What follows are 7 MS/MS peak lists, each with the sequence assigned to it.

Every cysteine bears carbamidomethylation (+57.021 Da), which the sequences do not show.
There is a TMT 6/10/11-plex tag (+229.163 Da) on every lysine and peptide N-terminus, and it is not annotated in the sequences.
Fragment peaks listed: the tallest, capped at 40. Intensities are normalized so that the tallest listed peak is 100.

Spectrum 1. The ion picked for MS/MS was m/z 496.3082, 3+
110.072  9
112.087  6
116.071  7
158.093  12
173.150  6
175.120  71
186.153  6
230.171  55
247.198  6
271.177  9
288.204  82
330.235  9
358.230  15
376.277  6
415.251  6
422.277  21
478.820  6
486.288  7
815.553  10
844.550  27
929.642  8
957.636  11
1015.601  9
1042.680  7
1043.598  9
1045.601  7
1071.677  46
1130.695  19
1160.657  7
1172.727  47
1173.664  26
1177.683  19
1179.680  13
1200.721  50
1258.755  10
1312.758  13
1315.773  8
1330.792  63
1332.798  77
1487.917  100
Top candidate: QGAKINEIR
Assignment confidence: 99%
Formula: C59[13C]8H117N17[15N]2O18
Explained intensity: 32%
Taxon: Homo sapiens
Fragment ions: 288.20 -> y(2); 175.12 -> y(1); 230.17 -> cleaved tag; 422.28 -> b(4)^2; 358.23 -> b(1); 158.09 -> y(1)-NH3; 330.24 -> a(1); 271.18 -> y(2)-NH3; 486.29 -> b(3); 112.09 -> imm(R-NH3); 478.82 -> b(5)^2; 415.25 -> b(2)

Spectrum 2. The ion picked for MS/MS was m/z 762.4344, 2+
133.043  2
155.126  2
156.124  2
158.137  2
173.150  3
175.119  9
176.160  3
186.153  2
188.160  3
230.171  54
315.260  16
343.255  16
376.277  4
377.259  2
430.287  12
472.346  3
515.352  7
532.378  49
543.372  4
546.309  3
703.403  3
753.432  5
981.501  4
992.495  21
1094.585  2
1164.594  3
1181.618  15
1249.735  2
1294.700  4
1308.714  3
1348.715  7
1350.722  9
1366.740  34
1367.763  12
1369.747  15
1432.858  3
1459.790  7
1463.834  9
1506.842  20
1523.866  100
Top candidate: ISICSSDKR
Assignment confidence: 99%
Formula: C58[13C]8H116N16[15N]2O20S
Explained intensity: 67%
Taxon: Homo sapiens
Fragment ions: 1523.87 -> precursor; 230.17 -> cleaved tag; 532.38 -> y(2); 992.50 -> b(7); 343.26 -> b(1); 315.26 -> a(1); 1181.62 -> y(8); 430.29 -> b(2); 175.12 -> y(1); 515.35 -> y(2)-NH3; 753.43 -> precursor-H2O^2; 543.37 -> b(3); 981.50 -> y(6); 1164.59 -> y(8)-NH3; 703.40 -> b(4); 1094.59 -> y(7); 133.04 -> imm(C(cam))

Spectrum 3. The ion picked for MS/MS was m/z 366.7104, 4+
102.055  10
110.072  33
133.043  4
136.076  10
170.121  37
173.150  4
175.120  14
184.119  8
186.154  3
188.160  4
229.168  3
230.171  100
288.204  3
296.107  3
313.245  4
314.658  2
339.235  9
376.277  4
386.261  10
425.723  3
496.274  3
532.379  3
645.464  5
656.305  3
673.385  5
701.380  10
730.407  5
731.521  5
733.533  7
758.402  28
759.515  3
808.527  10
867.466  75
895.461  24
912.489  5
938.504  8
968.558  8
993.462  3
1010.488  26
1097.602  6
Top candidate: HECYLKR
Assignment confidence: 99%
Formula: C59[13C]8H108N16[15N]2O16S
Explained intensity: 44%
Taxon: Homo sapiens
Fragment ions: 230.17 -> cleaved tag; 110.07 -> imm(H); 175.12 -> y(1); 136.08 -> imm(Y); 102.06 -> imm(E); 808.53 -> y(4); 339.24 -> a(1); 968.56 -> y(5); 184.12 -> b(1)^2; 1097.60 -> y(6); 645.46 -> y(3); 133.04 -> imm(C(cam)); 656.31 -> b(3); 532.38 -> y(2); 496.27 -> b(2)

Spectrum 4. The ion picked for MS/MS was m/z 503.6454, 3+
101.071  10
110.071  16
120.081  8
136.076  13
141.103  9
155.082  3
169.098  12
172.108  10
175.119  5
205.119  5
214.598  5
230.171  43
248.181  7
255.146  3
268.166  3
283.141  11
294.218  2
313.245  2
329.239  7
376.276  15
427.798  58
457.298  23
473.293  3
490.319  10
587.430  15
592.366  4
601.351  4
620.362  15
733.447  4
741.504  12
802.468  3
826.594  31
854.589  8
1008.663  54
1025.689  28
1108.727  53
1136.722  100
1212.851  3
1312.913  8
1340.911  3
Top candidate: KPGLPGQPAVS
Assignment confidence: 99%
Formula: C63[13C]8H119N15[15N]2O18
Explained intensity: 68%
Taxon: Homo sapiens
Fragment ions: 1136.72 -> b(7); 427.80 -> b(4)^2; 1008.66 -> b(6); 1108.73 -> a(7); 230.17 -> cleaved tag; 826.59 -> a(4); 587.43 -> b(1); 169.10 -> int(PA); 741.50 -> b(3); 283.14 -> int(PGQ); 101.07 -> imm(Q); 141.10 -> int(PA-CO); 854.59 -> b(4); 205.12 -> y(2); 155.08 -> int(PG); 268.17 -> int(PGL); 294.22 -> b(1)^2

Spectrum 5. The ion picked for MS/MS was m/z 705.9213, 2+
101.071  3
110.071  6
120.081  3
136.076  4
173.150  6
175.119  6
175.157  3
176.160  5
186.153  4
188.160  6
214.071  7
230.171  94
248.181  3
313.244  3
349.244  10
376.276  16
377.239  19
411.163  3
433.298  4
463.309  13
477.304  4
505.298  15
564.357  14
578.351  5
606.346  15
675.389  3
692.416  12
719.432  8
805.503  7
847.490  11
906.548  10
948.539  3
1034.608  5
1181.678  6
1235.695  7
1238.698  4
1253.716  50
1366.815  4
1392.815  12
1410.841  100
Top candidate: FQTLQTSK
Assignment confidence: 99%
Formula: C58[13C]8H109N13[15N]2O18
Explained intensity: 72%
Taxon: Homo sapiens
Fragment ions: 1410.84 -> precursor; 230.17 -> cleaved tag; 377.24 -> b(1); 376.28 -> y(1); 505.30 -> b(2); 606.35 -> b(3); 564.36 -> y(3); 463.31 -> y(2); 692.42 -> y(4); 847.49 -> b(5); 906.55 -> y(6); 349.24 -> a(1); 719.43 -> b(4); 805.50 -> y(5); 578.35 -> a(3); 1034.61 -> y(7); 477.30 -> a(2); 948.54 -> b(6); 120.08 -> imm(F); 675.39 -> y(4)-NH3; 101.07 -> imm(Q)

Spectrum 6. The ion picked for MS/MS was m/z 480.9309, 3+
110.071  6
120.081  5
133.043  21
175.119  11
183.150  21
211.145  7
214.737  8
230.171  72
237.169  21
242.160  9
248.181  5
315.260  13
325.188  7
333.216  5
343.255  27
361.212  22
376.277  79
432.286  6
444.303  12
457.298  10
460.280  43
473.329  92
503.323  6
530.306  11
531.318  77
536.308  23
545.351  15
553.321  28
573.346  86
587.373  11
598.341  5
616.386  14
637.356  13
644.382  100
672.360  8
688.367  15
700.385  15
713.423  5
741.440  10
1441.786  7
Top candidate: MVALCTCK
Assignment confidence: 99%
Formula: C55[13C]8H111N13[15N]2O16S3
Explained intensity: 39%
Taxon: Homo sapiens
Fragment ions: 376.28 -> y(1); 531.32 -> b(3); 230.17 -> cleaved tag; 460.28 -> b(2); 536.31 -> y(2); 361.21 -> b(1); 133.04 -> imm(C(cam)); 637.36 -> y(3); 503.32 -> a(3); 432.29 -> a(2); 333.22 -> a(1)

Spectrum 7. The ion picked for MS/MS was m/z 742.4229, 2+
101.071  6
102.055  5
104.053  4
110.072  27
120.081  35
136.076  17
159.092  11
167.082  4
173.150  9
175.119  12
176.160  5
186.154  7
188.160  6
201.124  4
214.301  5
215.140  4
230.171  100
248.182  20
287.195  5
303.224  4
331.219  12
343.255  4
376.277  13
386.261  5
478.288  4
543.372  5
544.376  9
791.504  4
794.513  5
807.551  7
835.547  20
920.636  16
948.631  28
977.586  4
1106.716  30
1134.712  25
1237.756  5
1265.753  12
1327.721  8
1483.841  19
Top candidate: TFKLWMAE
Assignment confidence: 98%
Formula: C65[13C]8H112N12[15N]2O16S
Explained intensity: 64%
Taxon: Homo sapiens
Fragment ions: 230.17 -> cleaved tag; 120.08 -> imm(F); 1106.72 -> a(5); 948.63 -> b(4); 1134.71 -> b(5); 835.55 -> b(3); 1483.84 -> precursor; 920.64 -> a(4); 331.22 -> b(1); 1265.75 -> b(6); 159.09 -> imm(W); 807.55 -> a(3); 102.06 -> imm(E); 1237.76 -> a(6); 303.22 -> a(1); 104.05 -> imm(M); 478.29 -> b(2)

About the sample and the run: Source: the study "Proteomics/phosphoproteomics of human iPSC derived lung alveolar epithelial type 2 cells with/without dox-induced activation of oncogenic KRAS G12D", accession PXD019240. The specimen is from Homo sapiens. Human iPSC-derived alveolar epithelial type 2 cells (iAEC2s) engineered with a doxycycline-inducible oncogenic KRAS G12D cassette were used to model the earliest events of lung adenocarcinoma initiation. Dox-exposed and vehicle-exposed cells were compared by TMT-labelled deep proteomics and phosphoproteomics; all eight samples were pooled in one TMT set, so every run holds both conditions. Proteolysis was carried out with trypsin. Recorded on Q Exactive HF-X. Fragments with a clear isotope pattern were recalculated as singly charged ions.